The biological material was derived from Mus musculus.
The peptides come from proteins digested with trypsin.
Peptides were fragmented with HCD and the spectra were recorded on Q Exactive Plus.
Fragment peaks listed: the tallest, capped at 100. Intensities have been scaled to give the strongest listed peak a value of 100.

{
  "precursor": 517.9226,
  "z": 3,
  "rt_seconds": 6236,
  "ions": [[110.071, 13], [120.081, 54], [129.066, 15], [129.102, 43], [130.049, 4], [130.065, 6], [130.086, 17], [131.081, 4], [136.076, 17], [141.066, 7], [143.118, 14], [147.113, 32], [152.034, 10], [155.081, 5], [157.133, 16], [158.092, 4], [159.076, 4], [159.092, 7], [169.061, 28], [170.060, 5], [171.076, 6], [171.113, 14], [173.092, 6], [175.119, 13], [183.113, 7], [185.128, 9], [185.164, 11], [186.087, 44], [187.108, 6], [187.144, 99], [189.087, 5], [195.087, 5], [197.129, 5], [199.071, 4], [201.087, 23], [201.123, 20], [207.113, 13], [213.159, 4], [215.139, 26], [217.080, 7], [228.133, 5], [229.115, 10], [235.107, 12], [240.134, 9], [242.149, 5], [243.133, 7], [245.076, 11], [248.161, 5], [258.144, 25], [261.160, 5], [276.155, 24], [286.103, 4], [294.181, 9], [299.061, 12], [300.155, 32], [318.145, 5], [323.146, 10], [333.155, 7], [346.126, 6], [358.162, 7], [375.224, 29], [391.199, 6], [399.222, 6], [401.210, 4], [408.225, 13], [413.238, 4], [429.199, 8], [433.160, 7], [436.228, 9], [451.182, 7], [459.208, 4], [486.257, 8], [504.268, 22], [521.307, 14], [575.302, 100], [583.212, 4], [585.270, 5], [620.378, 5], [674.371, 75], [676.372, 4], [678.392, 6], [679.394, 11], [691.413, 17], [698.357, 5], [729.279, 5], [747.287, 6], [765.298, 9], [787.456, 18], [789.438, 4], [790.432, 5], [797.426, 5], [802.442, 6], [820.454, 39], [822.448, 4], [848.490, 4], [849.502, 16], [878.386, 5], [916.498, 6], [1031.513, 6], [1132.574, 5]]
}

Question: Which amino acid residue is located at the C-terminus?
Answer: The residue is lysine (K).

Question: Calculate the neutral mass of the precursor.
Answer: 1550.746 Da, found by subtracting 1.00728 from the m/z and multiplying the difference by 3.

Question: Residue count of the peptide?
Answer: Its length is 14 residues.

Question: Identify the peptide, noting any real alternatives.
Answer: GQFSTDELVAEVEK [0.99]

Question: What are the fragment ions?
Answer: 120.081 Imm-F | 129.102 y1-H2O | 130.086 y1-NH3 | 147.113 y1 | 158.092 a2 | 169.061 b2-NH3 | 186.087 b2 | 258.144 y2-H2O | 276.155 y2 | 300.155 int VAE | 333.155 b3 | 346.126 int TDE | 358.162 int DEL | 375.224 y3 | 399.222 int VAEV | 413.238 int ELVA | 429.199 int AEVE | 451.182 int FSTD | 459.208 int TDEL | 486.257 y4-H2O | 504.268 y4 | 575.302 y5 | 674.371 y6 | 747.287 b7-H2O | 765.298 b7 | 787.456 y7 | 878.386 b8 | 916.498 y8 | 1132.574 y10

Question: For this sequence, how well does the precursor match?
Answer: The computed m/z is 517.9227; the error is therefore -0.3 ppm.

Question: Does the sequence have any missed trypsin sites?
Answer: No site was missed.